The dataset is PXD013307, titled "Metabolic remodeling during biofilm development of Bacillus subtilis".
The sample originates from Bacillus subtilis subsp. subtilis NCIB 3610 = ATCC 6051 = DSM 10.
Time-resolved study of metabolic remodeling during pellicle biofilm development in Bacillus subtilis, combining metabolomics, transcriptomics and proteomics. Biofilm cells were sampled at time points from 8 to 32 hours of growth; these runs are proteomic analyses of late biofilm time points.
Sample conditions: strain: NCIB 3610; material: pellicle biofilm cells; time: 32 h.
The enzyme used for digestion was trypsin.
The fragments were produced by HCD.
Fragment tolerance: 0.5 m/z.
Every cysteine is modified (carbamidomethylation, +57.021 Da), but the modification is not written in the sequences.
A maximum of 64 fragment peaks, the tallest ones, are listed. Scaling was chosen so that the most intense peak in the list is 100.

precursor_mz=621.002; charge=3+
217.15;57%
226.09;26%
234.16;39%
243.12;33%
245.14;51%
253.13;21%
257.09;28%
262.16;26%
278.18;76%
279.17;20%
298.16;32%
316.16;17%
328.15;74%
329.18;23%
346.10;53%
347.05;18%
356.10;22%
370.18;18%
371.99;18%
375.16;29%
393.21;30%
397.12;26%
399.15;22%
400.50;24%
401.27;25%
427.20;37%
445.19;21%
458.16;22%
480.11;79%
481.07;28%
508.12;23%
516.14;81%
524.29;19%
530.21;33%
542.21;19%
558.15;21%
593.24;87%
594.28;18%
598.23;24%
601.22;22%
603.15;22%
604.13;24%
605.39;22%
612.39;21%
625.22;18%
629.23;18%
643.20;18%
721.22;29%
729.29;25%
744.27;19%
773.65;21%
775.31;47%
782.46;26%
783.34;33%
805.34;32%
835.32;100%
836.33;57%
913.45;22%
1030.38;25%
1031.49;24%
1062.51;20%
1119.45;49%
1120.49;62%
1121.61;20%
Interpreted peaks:
ion	m/z
y2+	278.18
b3+	298.16
y3+	393.21
y4+	480.11
y4+ isotope	481.07
b5-H2O+	524.29
b5+	542.21
y5+	593.24
y5+ isotope	594.28
b6+	643.20
y6+	721.22
y15++	782.46
b16-H2O++	783.34
y7+	835.32
y7+ isotope	836.33
b10+	913.45
y10+	1062.51
y11+	1119.45
Assignment: LAIPFTVGGGINQLSDMK
Estimated confidence: 0.99
PTMs: none
Chemical formula: C83H137N21O25S
Calculated monoisotopic mass: 1859.9815 Da
Bond coverage: 12 of 17
From protein: Imidazole glycerol phosphate synthase subunit HisF (hisF, O34727)
Location: 73-90
Taxon: Bacillus subtilis
Neutral mass: 1859.984 Da
Order not fixed by the main ion series: L1-I3, P4-F5, M17-K18